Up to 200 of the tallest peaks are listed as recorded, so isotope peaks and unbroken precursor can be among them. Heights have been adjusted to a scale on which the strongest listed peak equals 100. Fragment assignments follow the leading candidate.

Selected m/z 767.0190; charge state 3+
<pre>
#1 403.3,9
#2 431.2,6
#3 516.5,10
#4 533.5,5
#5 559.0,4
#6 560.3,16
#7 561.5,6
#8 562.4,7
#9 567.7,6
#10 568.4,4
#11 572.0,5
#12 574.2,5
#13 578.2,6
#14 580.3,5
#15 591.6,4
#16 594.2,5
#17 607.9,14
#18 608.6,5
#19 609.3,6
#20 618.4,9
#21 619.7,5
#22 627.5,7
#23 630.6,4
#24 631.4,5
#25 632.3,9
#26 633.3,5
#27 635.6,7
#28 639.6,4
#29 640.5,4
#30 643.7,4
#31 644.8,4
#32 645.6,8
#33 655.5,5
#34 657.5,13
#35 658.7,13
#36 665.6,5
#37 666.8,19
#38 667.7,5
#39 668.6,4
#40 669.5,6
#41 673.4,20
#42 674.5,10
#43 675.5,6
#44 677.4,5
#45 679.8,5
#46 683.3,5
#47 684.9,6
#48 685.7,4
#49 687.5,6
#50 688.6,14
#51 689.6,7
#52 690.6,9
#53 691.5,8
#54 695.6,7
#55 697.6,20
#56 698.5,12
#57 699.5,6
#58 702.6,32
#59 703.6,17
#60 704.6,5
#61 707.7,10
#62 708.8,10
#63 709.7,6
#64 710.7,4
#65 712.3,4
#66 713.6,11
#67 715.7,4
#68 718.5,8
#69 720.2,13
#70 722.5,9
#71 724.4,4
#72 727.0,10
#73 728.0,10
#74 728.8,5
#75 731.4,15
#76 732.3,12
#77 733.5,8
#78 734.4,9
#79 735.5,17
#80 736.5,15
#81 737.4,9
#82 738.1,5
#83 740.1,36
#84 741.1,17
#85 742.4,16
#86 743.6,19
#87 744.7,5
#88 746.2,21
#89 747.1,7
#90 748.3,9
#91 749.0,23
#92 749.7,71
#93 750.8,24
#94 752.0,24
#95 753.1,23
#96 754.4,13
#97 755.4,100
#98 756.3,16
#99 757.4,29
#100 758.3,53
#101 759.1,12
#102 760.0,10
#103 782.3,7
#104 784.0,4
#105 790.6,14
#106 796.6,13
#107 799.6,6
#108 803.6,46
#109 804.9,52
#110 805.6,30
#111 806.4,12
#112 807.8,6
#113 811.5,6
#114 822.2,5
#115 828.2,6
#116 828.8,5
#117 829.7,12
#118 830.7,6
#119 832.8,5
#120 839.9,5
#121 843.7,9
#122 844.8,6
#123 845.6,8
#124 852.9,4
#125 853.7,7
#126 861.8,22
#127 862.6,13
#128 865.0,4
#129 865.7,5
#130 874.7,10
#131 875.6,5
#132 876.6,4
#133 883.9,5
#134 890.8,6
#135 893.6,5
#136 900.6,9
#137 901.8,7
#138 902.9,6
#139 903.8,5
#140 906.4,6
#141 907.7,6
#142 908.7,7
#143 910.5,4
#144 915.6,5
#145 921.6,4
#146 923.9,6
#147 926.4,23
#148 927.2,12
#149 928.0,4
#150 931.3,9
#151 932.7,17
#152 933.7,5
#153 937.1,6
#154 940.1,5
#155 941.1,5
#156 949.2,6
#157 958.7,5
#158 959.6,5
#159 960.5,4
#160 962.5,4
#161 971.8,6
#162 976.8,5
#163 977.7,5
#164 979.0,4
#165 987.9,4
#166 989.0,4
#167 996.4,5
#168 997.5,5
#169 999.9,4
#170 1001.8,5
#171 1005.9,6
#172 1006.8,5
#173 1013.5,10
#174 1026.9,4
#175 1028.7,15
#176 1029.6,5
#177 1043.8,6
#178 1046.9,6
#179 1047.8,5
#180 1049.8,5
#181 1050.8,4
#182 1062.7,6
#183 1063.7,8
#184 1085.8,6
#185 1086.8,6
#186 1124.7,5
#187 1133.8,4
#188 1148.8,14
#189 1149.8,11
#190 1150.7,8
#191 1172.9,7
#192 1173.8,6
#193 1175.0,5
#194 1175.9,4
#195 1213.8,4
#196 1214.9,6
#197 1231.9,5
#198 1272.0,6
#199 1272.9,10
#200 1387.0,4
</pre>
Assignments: {"403.3": "y3+", "516.5": "y4+", "560.3": "b5-H2O+", "645.6": "y5+", "673.4": "b6-H2O+", "674.5": "b6-H2O+ isotope", "697.6": "y12++", "702.6": "y6+", "703.6": "y6+ isotope", "740.1": "b13-H2O++", "749.0": "b13++", "803.6": "y7+", "804.9": "y14++", "861.8": "y15++", "926.4": "y16++", "932.7": "y8+", "933.7": "y8+ isotope", "1133.8": "y10+"}
Plausible peptides:
1. EDGM(+15.99)ELSKPYSNETGELIDR (confidence 0.99)
Theoretical neutral mass: 2298.0322 Da
Share of listed intensity explained: 19%
Residues whose order the peaks leave open: E1-M4, S7-K8, P9-Y10, S11-N12, I18-R20

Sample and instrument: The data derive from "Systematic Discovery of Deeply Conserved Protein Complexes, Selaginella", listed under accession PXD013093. This sample is of Selaginella moellendorffii origin. Co-fractionation mass spectrometry of a native protein extract from the spike moss Selaginella moellendorffii to discover conserved protein complexes. One extract from green tissue was separated by size exclusion chromatography and by a triple-column ion exchange series, and each fraction was analysed by LC-MS/MS. Sample conditions: run type: fraction series; material: green tissue; extract: native protein extract, size exclusion chromatography; fraction: SEC fraction 12. Digestion: trypsin. Instrument: Orbitrap Fusion Lumos. Fragment m/z values are accurate only to about 0.5.